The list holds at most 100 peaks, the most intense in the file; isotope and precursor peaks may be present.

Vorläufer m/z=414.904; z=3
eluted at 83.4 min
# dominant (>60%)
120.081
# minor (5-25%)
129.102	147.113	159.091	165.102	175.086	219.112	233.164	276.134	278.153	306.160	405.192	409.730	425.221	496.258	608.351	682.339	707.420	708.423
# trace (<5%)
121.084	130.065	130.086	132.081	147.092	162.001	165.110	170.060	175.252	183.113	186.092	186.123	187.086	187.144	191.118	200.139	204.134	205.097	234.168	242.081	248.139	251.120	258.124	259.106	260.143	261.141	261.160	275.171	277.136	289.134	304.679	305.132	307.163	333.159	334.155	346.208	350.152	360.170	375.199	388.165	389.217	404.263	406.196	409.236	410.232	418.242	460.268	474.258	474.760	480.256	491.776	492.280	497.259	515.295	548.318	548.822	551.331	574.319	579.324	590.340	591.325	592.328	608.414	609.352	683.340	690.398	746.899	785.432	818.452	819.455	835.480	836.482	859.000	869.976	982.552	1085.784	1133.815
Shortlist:
* FLFQVGFRTK, probability 99%
Calculated monoisotopic mass: 1241.6921 Da; Backbone bonds with an ion: 8 of 9; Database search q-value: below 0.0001; Protein: ubiquitinyl hydrolase 1 (LOC113492721, A0A7E5VD15); Protein positions: 2000-2009; Measured neutral mass: 1241.690 Da; Stretches of unproven order: R8-T9
Ion assignments: 120.081 imm F, 121.084 imm F iso1, 129.102 y1-H2O, 130.086 y1-NH3, 147.113 y1, 205.097 GF internal, 233.164 a2, 234.168 a2 iso1, 248.139 FQ-CO internal, 261.160 b2, 276.134 FQ internal, 277.136 FQ internal iso1, 304.679 y5(2+), 389.217 LFQ internal, 404.263 y3, 409.730 y7-NH3(2+), 410.232 y7-NH3(2+) iso1, 418.242 y7(2+), 460.268 VGFR internal, 491.776 y8(2+), 492.280 y8(2+) iso1, 548.318 y9(2+), 548.822 y9(2+) iso1, 551.331 y4, 590.340 y5-H2O, 591.325 y5-NH3, 592.328 y5-NH3 iso1, 608.351 y5, 609.352 y5 iso1, 690.398 y6-NH3, 707.420 y6, 708.423 y6 iso1, 818.452 y7-NH3, 819.455 y7-NH3 iso1, 835.480 y7, 836.482 y7 iso1, 982.552 y8

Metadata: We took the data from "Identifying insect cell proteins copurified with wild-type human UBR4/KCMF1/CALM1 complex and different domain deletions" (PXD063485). Material from Trichoplusia ni was analysed. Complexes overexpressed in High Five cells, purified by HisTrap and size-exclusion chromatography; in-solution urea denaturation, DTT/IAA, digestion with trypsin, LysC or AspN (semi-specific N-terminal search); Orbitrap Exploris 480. Experimental condition: strain: High Five cells; material: purified recombinant human UBR4/KCMF1/CALM1 complex with copurified insect proteins; extract: HisTrap affinity and size-exclusion purification. Protein cleavage by trypsin. MS2 spectra: HCD, acquired on Orbitrap Exploris 480.